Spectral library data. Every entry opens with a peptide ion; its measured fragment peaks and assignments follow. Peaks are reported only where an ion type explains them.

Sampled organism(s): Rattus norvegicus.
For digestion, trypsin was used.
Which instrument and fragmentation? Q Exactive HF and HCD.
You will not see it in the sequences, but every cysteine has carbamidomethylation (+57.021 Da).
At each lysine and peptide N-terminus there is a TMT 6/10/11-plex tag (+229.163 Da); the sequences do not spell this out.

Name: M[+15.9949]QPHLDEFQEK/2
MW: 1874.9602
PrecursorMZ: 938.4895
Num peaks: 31
230.170 97 cleaved tag
376.276 65 y1
377.206 40 b1
441.267 98 b2-64
477.271 12 a2
505.255 64 b2
505.323 15 y2
633.380 23 y3
637.836 13 y8(2+)
675.381 19 b4-64
686.360 19 y9(2+)
686.859 22 y9(2+) isotope
739.369 16 b4
741.388 13 y10-18(2+)
741.881 16 y10-17(2+)
780.448 33 y4
788.463 18 b5-64
852.456 13 b5
903.488 41 b6-64
906.490 999 parent-64(2+)
909.490 68 y5
929.484 24 parent-18(2+)
929.980 37 parent-17(2+)
967.485 22 b6
1024.516 48 y6
1032.528 11 b7-64
1078.527 11 b7-18
1137.607 32 y7
1274.656 16 y8
1371.712 113 y9
1500.725 14 b10
Posterior probability: 0.99

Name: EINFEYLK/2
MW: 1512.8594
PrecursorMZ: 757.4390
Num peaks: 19
120.081 802 immonium F
136.076 110 immonium Y
230.171 825 cleaved tag
331.216 135 a1
359.213 525 b1
376.276 999 y1
444.304 91 a2
472.299 229 b2
489.364 208 y2
586.339 198 b3
652.425 249 y3
733.409 109 b4
781.475 141 y4
862.455 432 b5
928.535 152 y5
1025.525 189 b6
1042.584 192 y6
1138.602 154 b7
1155.666 182 y7
Posterior probability: 0.99

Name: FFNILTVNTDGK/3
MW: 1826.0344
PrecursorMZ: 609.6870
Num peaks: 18
120.081 278 immonium F
230.170 612 cleaved tag
373.208 122 y5-18(2+)
376.276 469 y1
433.299 906 y2
548.324 537 y3
638.349 999 b3
649.377 409 y4
723.441 145 a4
745.409 210 y5-18
746.396 210 y5-17
751.435 972 b4
763.419 504 y5
864.520 345 b5
947.552 456 b6-18
963.543 158 y7
965.565 247 b6
1064.627 238 b7
Posterior probability: 0.99